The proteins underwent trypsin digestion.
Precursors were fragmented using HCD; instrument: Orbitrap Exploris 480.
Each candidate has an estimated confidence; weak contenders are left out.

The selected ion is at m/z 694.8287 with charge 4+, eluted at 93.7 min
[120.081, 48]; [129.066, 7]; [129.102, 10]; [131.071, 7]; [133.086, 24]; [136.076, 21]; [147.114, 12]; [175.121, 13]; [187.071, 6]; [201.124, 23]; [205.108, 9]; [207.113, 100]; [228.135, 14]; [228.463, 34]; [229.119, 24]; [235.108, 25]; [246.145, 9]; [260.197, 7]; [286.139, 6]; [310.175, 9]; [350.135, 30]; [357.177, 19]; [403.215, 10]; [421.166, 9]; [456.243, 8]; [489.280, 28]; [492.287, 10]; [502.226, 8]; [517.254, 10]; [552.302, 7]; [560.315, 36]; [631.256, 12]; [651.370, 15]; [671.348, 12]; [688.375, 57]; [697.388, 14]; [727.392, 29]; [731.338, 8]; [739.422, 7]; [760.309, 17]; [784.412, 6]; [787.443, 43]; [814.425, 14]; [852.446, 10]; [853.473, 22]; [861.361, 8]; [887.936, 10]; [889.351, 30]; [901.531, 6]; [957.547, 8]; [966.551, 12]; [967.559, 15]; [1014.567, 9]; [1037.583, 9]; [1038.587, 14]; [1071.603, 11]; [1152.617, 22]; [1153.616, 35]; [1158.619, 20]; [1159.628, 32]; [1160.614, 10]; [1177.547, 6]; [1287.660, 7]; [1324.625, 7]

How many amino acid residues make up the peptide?
The peptide has 22 residues.

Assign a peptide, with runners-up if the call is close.
DRTEEEEISLIHFFGEEYLEYK
Estimated confidence: 99%

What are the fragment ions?
immonium F (120.081); y1-H2O+ (129.102); immonium Y (136.076); y1+ (147.114); y2+ (310.175); b4+ (502.226); y4+ (552.302); y11++ (731.338); b6+ (760.309); a7+ (861.361); y14++ (887.936); b7+ (889.351); y9+ (1177.547)